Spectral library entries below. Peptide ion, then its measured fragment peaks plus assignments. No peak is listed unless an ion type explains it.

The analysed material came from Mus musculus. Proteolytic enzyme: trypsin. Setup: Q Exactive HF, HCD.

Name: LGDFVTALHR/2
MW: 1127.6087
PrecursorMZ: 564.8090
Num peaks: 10
120.081 100 immonium F
143.116 15 a2
158.091 13 y1-NH3
171.112 8 b2
175.118 80 y1
286.140 21 b3
496.298 5 y4
597.345 29 y5
843.471 5 y7
1015.526 9 y9
Assignment confidence: 98%

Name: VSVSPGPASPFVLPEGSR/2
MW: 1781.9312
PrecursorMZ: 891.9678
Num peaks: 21
120.081 35 immonium F
155.081 13 internal PG
159.112 10 a2
175.118 27 y1
187.107 32 b2
213.158 8 internal VL
256.127 8 internal PAS
268.164 14 b3-H2O
274.140 13 internal SVS
323.170 9 internal PGPA
373.207 9 b4
410.204 18 internal PGPAS
545.265 67 y5
658.349 33 y6
705.866 48 y14++
749.378 9 y15++
1001.537 100 y9
1088.573 32 y10
1256.647 30 y12
1313.663 16 y13
1410.718 59 y14
Assignment confidence: 99%

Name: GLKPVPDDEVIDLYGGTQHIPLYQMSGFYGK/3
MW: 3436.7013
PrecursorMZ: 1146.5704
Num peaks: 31
120.080 2 immonium F
129.102 100 y1-H2O
136.075 4 immonium Y
143.117 4 a2
147.112 2 y1
204.133 6 y2
281.196 3 b3-H2O
299.207 2 b3
325.221 8 internal KPV
328.111 4 internal PDD
367.196 8 y3
396.257 3 b4
457.154 5 internal PDDE
477.315 3 b5-H2O
495.326 10 b5
571.285 4 y5
658.314 4 y6
669.303 3 internal PDDEVI
789.354 4 y7
917.410 3 y8
1018.007 2 b19++
1080.482 5 y9
1194.573 2 y21++
1272.613 1 y11-H2O
1290.613 42 y11
1403.691 5 y12
1472.177 4 y26++
1540.720 5 y13
1570.239 4 y28++
1883.927 5 y17
2046.939 1 y18
Assignment confidence: 99%

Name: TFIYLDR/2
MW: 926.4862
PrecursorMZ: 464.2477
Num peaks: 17
120.080 60 immonium F
136.075 10 immonium Y
158.094 8 y1-NH3
175.118 34 y1
221.127 100 a2
249.122 21 b2
249.158 9 internal IY-CO
273.118 7 y2-NH3
277.153 8 internal IY
290.146 4 y2
344.192 1 b3-H2O
386.201 5 y3-NH3
403.230 9 y3
549.266 4 y4-NH3
566.291 39 y4
679.373 48 y5
826.442 3 y6
Assignment confidence: 99%

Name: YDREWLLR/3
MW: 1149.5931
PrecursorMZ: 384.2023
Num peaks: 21
136.075 100 immonium Y
158.092 11 y1-NH3
159.091 14 immonium W
175.118 67 y1
271.175 8 y2-NH3
272.133 4 internal DR
288.202 37 y2
401.286 23 y3
428.245 2 y6-NH3++
435.202 2 b3
436.757 14 y6++
485.264 4 y7-H2O++
485.759 2 y7-NH3++
494.270 29 y7++
536.244 4 a4
564.240 4 b4
587.255 6 internal DREW
587.363 6 y4
716.406 5 y5
722.321 5 a5
750.321 3 b5
Assignment confidence: 99%

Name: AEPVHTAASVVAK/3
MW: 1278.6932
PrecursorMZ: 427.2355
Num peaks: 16
129.102 83 y1-H2O
130.086 40 y1-NH3
147.112 48 y1
159.112 11 y3++
173.091 100 a2
200.139 7 y2-H2O
201.086 43 b2
201.122 7 y2-NH3
218.149 34 y2
317.218 13 y3
334.186 12 internal PVH
433.248 14 y9-H2O++
442.253 15 y9++
645.386 13 y7
746.438 16 y8
883.491 7 y9
Assignment confidence: 99%